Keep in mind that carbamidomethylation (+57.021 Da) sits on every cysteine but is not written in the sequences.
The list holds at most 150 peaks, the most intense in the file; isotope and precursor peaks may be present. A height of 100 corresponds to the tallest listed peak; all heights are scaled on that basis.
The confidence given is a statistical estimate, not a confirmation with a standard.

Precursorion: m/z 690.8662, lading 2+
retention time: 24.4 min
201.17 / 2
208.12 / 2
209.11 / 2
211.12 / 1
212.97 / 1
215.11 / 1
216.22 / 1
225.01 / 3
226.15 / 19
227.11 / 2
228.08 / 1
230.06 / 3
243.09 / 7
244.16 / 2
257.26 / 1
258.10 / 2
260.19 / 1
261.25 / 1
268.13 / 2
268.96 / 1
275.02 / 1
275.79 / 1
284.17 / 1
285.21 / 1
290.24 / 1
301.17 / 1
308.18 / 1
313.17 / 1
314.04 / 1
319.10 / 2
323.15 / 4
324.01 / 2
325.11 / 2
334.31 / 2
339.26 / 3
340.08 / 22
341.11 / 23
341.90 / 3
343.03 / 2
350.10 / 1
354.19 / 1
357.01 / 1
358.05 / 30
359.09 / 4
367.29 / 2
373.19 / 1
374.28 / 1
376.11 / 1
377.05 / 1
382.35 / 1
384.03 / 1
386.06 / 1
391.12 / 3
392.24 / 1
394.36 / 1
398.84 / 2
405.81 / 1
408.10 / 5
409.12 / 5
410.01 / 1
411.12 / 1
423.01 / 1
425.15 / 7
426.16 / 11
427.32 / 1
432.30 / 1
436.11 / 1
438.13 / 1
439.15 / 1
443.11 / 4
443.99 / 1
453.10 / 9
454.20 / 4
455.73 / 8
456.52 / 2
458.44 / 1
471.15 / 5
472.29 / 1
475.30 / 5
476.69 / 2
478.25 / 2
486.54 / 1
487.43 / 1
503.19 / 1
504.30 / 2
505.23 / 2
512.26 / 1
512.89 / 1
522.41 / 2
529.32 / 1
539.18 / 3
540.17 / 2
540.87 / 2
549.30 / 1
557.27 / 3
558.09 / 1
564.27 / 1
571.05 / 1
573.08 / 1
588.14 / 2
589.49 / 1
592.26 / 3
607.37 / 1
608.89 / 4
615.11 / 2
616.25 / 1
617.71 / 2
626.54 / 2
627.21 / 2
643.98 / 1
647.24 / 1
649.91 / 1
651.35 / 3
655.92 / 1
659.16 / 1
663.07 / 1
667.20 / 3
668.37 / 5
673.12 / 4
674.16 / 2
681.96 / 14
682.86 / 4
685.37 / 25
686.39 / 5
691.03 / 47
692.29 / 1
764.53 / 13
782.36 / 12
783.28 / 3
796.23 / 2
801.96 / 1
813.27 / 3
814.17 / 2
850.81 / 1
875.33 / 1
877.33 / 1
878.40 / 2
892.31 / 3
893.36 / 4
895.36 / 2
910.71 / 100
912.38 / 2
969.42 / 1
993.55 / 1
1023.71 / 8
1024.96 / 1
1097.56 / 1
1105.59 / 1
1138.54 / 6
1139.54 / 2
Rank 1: QNDIPQPIRGDK
Probability correct: 0.99
Molecular formula: C58H97N19O20; Calculated mass: 1379.7157 Da; Protein: Oxalate decarboxylase OxdC (oxdC, O34714); Order taken from the database: Q1-N2, P5-Q6, P7-I8, R9-K12
Assigned peaks: 910.71: y8 | 358.05: b3 | 685.37: y6 | 341.11: b3-NH3 | 340.08: b3-H2O | 226.15: b2-NH3 | 681.96: p-H2O 2+ | 453.10: b4-H2O | 455.73: y8 2+ | 1023.71: y9 | 243.09: b2 | 1138.54: y10 | 471.15: b4 | 475.30: y4 | 686.39: y6 isotope | 893.36: y8-NH3 | 443.11: a4 | 359.09: b3 isotope | 225.01: b2-H2O | 1139.54: y10 isotope | 472.29: b4 isotope

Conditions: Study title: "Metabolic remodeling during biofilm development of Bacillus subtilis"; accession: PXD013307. Sample organism: Bacillus subtilis subsp. subtilis NCIB 3610 = ATCC 6051 = DSM 10. Sample details: strain: NCIB 3610; material: pellicle biofilm cells; time: 28 h. The proteins had been digested by trypsin. Fragmented using HCD. Fragment masses are of low resolution, good to about 0.5 m/z.